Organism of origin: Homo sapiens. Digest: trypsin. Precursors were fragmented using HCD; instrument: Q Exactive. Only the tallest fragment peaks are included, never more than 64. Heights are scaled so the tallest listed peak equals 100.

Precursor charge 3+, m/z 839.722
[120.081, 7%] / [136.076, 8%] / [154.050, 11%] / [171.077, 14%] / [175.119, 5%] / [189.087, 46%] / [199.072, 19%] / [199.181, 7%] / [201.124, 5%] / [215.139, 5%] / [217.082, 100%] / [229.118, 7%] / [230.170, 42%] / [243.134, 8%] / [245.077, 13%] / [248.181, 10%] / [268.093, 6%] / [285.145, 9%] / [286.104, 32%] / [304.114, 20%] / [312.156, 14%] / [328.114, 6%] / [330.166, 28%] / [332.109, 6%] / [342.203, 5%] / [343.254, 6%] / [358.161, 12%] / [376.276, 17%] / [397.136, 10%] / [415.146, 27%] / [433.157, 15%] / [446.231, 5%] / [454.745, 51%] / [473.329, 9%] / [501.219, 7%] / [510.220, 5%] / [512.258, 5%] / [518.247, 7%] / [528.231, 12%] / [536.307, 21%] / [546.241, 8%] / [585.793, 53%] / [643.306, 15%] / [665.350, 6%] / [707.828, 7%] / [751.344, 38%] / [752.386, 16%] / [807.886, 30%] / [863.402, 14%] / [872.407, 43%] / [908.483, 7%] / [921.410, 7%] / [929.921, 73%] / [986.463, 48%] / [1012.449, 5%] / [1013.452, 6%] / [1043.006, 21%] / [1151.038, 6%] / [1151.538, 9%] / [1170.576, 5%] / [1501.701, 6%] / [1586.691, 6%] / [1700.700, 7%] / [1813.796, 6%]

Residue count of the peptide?
19 residues in total.

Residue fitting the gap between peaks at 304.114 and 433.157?
Measured gap 129.043 versus residue mass 129.043: a match to glutamate (E).

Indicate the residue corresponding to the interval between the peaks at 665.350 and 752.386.
The match is serine (S): gap 87.036, residue mass 87.032.

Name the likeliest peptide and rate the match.
- SESELIDELSEDFDRSEC[Carbamidomethyl]K[TMT6plex] [99%]

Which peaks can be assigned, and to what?
imm. F 120.08; a2 189.09; b2-H2O 199.07; LS internal 201.12; EL-CO internal 215.14; b2 217.08; ID internal 229.12; tag ion 230.17; EL internal 243.13; DE internal 245.08; b3-H2O 286.10; b3 304.11; SEL-H2O internal 312.16; SEL internal 330.17; SED internal 332.11; LID internal 342.20; IDE internal 358.16; y1 376.28; b4-H2O 415.15; b4 433.16; y5-NH3²⁺ 446.23; y5²⁺ 454.75; y6²⁺ 512.26; a5 518.25; b5-H2O 528.23; y2 536.31; b5 546.24; y7²⁺ 585.79; y8²⁺ 643.31; y3 665.35; y9²⁺ 707.83; y10²⁺ 751.34; y4 752.39; y11²⁺ 807.89; y12-H2O²⁺ 863.40; y12²⁺ 872.41; y5 908.48; y13-NH3²⁺ 921.41; y13²⁺ 929.92; y14²⁺ 986.46; y15²⁺ 1043.01; y17²⁺ 1151.04; y17²⁺ 13C 1151.54; y7 1170.58

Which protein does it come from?
Calpastatin (CAST, P20810), residues 364 to 382.